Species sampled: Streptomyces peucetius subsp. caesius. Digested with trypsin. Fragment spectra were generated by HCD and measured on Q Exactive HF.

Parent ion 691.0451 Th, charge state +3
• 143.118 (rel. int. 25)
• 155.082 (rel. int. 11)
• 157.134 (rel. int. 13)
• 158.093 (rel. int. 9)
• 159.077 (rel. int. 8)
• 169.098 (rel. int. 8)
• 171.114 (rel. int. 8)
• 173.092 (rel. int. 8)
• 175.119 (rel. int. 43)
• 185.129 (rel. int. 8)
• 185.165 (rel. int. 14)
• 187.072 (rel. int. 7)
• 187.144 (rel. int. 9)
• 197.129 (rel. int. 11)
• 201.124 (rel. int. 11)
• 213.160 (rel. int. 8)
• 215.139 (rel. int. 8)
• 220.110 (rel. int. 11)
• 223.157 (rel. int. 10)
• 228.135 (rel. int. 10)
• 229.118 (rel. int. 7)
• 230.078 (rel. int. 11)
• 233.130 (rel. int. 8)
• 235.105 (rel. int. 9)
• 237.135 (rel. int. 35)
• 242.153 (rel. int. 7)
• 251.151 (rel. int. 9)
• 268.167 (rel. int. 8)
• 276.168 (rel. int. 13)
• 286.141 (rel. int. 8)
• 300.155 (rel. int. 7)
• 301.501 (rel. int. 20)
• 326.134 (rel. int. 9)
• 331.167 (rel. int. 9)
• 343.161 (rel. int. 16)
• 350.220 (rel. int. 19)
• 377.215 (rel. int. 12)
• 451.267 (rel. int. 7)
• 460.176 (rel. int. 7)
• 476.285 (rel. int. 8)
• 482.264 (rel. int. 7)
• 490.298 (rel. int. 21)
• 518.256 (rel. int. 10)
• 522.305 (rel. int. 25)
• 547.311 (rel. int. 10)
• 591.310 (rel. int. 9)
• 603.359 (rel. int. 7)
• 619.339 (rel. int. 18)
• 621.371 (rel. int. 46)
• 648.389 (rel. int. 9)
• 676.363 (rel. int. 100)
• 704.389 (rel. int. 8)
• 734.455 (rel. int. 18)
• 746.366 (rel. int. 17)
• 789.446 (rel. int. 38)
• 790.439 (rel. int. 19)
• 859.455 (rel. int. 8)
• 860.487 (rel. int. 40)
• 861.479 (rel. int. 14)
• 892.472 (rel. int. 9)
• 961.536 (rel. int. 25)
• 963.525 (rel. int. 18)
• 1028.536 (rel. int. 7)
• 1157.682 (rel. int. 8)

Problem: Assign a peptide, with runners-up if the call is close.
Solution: VHITAVLNDFTALGELTTR
Certainty: near certain, 99%

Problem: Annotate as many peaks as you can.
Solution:
y6	676.363
b6	621.371
y1	175.119
y8	860.487
y7	789.446
b2	237.135
b5	522.305
internal AV-CO	143.118
y9	961.536
y4	490.298
b3	350.220
y5	619.339
b9	963.525
b7	734.455
internal LND	343.161
internal VL-CO	185.165
internal AL-CO	157.134
y2	276.168
y3	377.215
internal ND	230.078
internal TA-H2O	155.082
internal IT-H2O	197.129
internal HI-CO	223.157
internal LN	228.135
internal HI	251.151
internal IT-CO	187.144
y1-NH3	158.093
internal AV	171.114
internal AL	185.129
internal IT	215.139
internal TA	173.092
internal GE-CO	159.077
internal VL	213.160
b6-H2O	603.359
internal GE	187.072
internal LGE	300.155
b9++	482.264
b4	451.267

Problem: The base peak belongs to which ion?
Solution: The m/z 676.363 peak is y6, meaning the last 6 residues (GELTTR), charge 1+.

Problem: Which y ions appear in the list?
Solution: y1, y2, y3, y4, y5, y6, y7, y8 and y9.

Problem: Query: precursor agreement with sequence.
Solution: The theoretical value, m/z 691.0443, yields a relative error of +1.2 ppm.

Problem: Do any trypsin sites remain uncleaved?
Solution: Zero.